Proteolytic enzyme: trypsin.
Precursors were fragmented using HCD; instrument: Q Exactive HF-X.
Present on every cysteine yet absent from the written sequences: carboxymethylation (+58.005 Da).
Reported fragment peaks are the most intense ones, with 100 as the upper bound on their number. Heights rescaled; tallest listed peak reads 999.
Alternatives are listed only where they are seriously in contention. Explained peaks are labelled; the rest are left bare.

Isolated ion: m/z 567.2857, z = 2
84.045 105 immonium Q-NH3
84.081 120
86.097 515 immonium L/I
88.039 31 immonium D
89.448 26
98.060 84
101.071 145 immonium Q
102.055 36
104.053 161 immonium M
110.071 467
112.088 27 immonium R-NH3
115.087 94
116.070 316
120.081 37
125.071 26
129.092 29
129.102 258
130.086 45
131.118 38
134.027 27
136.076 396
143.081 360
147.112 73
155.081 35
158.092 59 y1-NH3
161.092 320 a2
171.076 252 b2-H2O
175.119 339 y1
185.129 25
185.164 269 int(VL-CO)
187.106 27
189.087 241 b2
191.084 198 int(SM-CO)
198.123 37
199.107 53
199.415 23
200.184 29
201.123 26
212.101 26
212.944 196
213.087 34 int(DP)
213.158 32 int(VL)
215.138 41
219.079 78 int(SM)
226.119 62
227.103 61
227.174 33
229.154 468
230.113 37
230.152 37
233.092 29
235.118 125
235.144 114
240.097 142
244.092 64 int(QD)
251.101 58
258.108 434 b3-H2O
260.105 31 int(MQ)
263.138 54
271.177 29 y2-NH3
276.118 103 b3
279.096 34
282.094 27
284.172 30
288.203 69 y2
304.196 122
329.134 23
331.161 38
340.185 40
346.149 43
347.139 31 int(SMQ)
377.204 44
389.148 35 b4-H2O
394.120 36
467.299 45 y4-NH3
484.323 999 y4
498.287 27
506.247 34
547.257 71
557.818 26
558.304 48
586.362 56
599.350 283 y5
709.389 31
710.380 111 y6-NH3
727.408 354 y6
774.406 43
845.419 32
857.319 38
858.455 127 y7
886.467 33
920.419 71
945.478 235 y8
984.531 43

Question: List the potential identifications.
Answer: {"STSMQDPVLR": "99%"}